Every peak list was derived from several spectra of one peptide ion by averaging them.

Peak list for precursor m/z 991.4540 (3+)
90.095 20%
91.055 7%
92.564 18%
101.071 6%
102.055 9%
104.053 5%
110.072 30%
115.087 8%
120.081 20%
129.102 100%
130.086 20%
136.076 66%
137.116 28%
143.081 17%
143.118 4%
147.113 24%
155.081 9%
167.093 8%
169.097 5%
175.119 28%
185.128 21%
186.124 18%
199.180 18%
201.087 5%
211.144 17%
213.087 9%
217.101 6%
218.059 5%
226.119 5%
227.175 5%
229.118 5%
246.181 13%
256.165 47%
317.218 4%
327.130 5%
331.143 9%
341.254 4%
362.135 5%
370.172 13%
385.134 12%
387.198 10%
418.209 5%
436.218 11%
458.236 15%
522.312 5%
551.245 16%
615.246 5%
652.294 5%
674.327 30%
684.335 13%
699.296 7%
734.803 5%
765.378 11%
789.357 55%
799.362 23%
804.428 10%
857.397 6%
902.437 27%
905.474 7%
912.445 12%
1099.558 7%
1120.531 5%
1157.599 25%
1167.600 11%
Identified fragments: imm(E) (102.055) | imm(M) (104.053) | imm(H) (110.072) | y1-H2O (129.102) | y1-NH3 (130.086) | imm(Y) (136.076) | y1 (147.113) | y2 (246.181) | y3 (317.218) | internal PN(deam)GD (385.134) | b4-H2O (418.209) | b4 (436.218) | b5 (551.245) | internal PN(deam)GDMV (615.246) | b6 (652.294) | b7 (765.378) | y8 (804.428) | y17^2 (857.397) | y9 (905.474) | y11 (1099.558)
Best candidate: SGKYDTIICN(deam)YPN(deam)GDMVGHTGVMEAAVK (high)
PTMs: deamidation on N10 and deamidation on N13 | Chemical formula: C127H198N32O44S3 | Protein: 2,3-bisphosphoglycerate-independent phosphoglycerate mutase (gpmI, P37689) | Position in protein: 389-416 | Order not fixed by the main ion series: S1-Y4, I8-Y11, P12-V17, G18-H19, G21-A25

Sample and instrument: Organism: Escherichia coli. Fragmentation mode: HCD.